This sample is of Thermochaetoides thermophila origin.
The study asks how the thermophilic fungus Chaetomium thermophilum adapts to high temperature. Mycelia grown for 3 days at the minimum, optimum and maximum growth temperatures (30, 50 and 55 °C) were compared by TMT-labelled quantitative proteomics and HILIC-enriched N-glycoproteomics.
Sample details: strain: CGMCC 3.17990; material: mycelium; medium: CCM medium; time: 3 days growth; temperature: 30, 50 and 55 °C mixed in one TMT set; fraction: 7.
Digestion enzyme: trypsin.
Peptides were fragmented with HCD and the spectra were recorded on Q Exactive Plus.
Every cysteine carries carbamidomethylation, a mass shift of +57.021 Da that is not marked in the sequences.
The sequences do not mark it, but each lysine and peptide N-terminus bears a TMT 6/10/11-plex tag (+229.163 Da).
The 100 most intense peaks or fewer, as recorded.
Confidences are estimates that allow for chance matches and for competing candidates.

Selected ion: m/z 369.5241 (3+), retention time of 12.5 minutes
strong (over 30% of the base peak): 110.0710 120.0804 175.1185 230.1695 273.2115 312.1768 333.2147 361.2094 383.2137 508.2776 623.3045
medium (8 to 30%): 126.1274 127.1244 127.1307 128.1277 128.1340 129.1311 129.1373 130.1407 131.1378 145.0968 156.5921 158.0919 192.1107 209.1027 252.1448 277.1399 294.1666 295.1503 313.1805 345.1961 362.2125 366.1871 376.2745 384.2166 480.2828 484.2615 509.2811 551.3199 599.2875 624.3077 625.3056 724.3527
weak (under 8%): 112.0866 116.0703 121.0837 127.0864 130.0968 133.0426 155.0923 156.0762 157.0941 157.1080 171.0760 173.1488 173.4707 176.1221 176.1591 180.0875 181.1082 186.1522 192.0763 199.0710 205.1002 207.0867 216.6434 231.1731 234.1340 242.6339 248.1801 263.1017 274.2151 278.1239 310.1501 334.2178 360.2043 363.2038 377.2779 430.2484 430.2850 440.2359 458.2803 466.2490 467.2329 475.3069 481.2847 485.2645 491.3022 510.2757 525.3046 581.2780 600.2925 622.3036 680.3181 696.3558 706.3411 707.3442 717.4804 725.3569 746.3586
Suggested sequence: MFDTAHR (prob. 99%)
Molecular formula: C45[13C]4H76N13[15N]O13S | Calculated monoisotopic mass: 1105.5542 Da | Mass error: -3.3 ppm | Share of listed intensity explained: 82% | Cleavages seen: 6 of 6 | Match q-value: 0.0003 | Observed mass: 1105.550 Da
Peak labels: y1 175.1185, y2 312.1768, y2++ 156.5921, y3 383.2137, y3++ 192.1107, y4 484.2615, y4++ 242.6339, y5 599.2875, y6 746.3586, b1 361.2094, b2 508.2776, b3 623.3045, b4 724.3527, y1-H2O 157.1080, y1-NH3 158.0919, y2-H2O 294.1666, y2-NH3 295.1503, y3-NH3 366.1871, y4-H2O 466.2490, y4-NH3 467.2329, y5-H2O 581.2780, b4-H2O 706.3411, a1 333.2147, a2 480.2828, a4 696.3558, internal AH-CO 181.1082, internal AH 209.1027, internal FD 263.1017, internal TAH 310.1501, H immonium 110.0710, R-NH3 immonium 112.0866, F immonium 120.0804, tag ion 230.1695, tag reporter 126.1274, tag reporter 127.1244, tag reporter 127.1307, tag reporter 128.1277, tag reporter 128.1340, tag reporter 129.1311, tag reporter 129.1373, tag reporter 130.1407, tag reporter 131.1378, F immonium 13C 121.0837, y2++ 13C 157.0941, y1 13C 176.1221, tag ion 13C 231.1731, y2 13C 313.1805, a1 13C 334.2178, b1 13C 362.2125, y3 13C 384.2166, a2 13C 481.2847, y4 13C 485.2645, b2 13C 509.2811, y5 13C 600.2925, b3 13C 624.3077, b3 13C2 625.3056, b4-H2O 13C 707.3442, b4 13C 725.3569